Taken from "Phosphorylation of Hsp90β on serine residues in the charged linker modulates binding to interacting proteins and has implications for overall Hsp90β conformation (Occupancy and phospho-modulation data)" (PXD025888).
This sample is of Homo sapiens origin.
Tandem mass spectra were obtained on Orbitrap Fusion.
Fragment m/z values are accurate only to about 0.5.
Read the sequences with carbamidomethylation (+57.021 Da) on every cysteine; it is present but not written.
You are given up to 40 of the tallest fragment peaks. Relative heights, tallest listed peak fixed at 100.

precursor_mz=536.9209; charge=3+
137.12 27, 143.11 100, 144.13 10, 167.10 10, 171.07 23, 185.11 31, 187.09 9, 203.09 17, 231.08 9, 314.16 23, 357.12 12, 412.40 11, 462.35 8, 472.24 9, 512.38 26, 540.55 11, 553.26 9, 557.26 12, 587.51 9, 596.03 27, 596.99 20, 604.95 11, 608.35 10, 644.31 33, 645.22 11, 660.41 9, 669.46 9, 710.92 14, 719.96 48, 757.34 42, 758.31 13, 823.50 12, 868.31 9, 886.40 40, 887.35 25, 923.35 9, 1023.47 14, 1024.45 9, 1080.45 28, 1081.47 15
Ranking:
  AVTEQGHELSNEER(+10) - 99%
Modified residues: a heavy SILAC label on R14 | Precursor error: -0.4 ppm | Species: Homo sapiens | Observed mass: 1607.741 Da | Order not fixed by the main ion series: A1-V2, N11-E12
Ion assignments: 185.11 y1, 314.16 y2, 557.26 y4, 644.31 y5, 757.34 y6, 886.40 y7, 1023.47 y8, 512.38 y8^2, 1080.45 y9, 604.95 y10^2, 669.46 y11^2, 719.96 y12^2, 171.07 b2, 167.10 y1-H2O, 660.41 y11-H2O^2, 710.92 y12-H2O^2, 143.11 a2, 645.22 y5+i, 758.31 y6+i, 887.35 y7+i, 1024.45 y8+i, 1081.47 y9+i